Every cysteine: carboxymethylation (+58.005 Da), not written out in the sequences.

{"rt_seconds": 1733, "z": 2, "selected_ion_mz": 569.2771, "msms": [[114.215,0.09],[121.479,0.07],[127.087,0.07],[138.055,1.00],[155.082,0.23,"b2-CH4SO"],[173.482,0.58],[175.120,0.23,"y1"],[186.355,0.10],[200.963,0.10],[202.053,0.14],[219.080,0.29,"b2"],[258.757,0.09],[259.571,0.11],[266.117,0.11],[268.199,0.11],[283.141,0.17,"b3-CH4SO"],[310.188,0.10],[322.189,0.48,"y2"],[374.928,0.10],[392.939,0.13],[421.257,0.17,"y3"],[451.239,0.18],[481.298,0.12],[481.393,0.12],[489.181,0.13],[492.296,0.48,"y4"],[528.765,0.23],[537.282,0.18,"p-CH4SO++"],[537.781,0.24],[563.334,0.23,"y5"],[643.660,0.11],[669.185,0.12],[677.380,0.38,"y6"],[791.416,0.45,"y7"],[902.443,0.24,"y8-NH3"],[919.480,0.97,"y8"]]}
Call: AM(+15.99)QNNAAVFR - almost certain
Mods: oxidation on M2
Formula: C47H76N16O15S
Calculated mass: 1136.5397 Da
Precursor error: -0.0 ppm
Bond coverage: 8 of 9
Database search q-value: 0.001
Stretches of unproven order: A1-M2

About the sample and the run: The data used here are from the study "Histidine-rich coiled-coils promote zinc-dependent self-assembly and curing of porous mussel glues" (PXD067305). Origin (species): Mytilus edulis. The digesting enzyme was trypsin. The peptides were measured on Orbitrap Fusion.